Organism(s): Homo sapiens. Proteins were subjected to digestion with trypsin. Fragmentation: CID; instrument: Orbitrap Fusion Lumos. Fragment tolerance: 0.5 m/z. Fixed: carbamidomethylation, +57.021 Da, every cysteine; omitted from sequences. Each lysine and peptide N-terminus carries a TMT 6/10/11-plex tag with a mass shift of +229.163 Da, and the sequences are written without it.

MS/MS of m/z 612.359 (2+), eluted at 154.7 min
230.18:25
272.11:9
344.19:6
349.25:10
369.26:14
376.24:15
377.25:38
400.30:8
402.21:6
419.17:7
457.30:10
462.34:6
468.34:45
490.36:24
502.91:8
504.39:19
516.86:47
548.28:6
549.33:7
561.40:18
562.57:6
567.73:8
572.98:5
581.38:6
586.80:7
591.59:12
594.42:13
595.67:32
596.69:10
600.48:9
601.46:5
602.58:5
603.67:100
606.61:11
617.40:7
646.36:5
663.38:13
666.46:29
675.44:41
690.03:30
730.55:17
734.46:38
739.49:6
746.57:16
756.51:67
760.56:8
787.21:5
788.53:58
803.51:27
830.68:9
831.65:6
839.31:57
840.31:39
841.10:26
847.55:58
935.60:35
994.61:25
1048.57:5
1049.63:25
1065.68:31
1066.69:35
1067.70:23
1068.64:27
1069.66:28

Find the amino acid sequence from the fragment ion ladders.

From precursor m/z 612.359 and charge 2+, the neutral mass comes to 1222.703 Da.

The y ladder begins at 19.018 (water plus a proton) and is read from the C-terminus:
y? 549.33: +530.31 = an unassigned stretch
y? 663.38: +114.05 = N
y? 734.46: +71.08 = A
y? 847.55: +113.09 = L/I
Spacing between the final y ion and MH+: 376.16 = F with the terminal +229.16

b series, read from the N-terminus, starting from a proton (1.007):
b1 377.25: +376.24 = F with the terminal +229.16
b2 490.36: +113.11 = L/I
b3 561.40: +71.04 = A
b4 675.44: +114.04 = N
b5 788.53: +113.09 = L/I
b6 935.60: +147.07 = F
b7 1049.63: +114.03 = N
From: last b ion; to: whole peptide (MH+ - H2O); difference: 156.07 = R

The spectrum is assigned to FIANLFNR, calculated mass 1222.703 Da. The mass differences alone cannot distinguish L from I.

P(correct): 99%
Peak assignments: parent-H2O^2+ at 603.67, b5 at 788.53, y7 at 847.55, b4 at 675.44, b1 at 377.25, y6 at 734.46, b6 at 935.60, b7 at 1049.63, b2 at 490.36, b3 at 561.40, y5 at 663.38, a1 at 349.25, y2-NH3 at 272.11, a5 at 760.56, y4 at 549.33, y3-NH3 at 419.17, a2 at 462.34, b3 isotope at 562.57, y5-NH3 at 646.36